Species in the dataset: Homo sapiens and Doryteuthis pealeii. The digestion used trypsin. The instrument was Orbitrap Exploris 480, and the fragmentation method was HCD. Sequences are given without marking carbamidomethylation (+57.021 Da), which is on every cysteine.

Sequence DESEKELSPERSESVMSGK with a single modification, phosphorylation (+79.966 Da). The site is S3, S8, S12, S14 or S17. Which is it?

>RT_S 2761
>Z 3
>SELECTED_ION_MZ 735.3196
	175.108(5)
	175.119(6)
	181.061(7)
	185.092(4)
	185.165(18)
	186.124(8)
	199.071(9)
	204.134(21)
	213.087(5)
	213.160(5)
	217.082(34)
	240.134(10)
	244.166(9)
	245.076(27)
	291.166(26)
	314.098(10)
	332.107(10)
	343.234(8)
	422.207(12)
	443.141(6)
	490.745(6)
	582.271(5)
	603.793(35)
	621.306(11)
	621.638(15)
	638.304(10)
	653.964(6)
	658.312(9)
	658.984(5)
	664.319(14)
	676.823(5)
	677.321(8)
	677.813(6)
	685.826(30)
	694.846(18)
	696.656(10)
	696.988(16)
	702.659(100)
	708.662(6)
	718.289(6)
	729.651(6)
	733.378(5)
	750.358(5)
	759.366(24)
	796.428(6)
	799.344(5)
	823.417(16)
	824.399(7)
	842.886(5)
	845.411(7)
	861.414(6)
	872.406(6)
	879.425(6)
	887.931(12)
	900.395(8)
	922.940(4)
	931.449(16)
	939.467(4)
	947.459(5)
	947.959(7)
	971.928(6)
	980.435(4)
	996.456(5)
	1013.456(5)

y9++ at 490.745 and y11++ at 603.793 can be matched with the modification on S8, but not with it on S12. On the basis of b3 at 332.107, b6 at 718.289 and y15++ at 872.406, the site that fits is S8, not S3. y9++ at 490.745 and y11++ at 603.793 can be explained by S8 but not by S14. DESEKELS[+79.9663]PERSESVMSGK, with S8 as the site.

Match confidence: high, 99%
Peak labels: {"p-H3PO4+++": 702.66, "y11++": 603.79, "a2": 217.08, "b2": 245.08, "y3": 291.17, "y14-H3PO4++": 759.37, "y2": 204.13, "y13-H3PO4++": 694.85, "y17-H3PO4++": 931.45, "y15-H3PO4++": 823.42, "y16-H3PO4++": 887.93, "y4": 422.21, "b3": 332.11, "y12-H3PO4++": 638.30, "b3-H2O": 314.10, "b8-H3PO4": 900.40, "y2-H2O": 186.12, "y9++": 490.75, "b6": 718.29, "y17+++": 653.96, "b4-H2O": 443.14, "y15++": 872.41, "y17-NH3++": 971.93, "y14-H2O++": 799.34, "b15-H3PO4++": 842.89, "y17++": 980.44}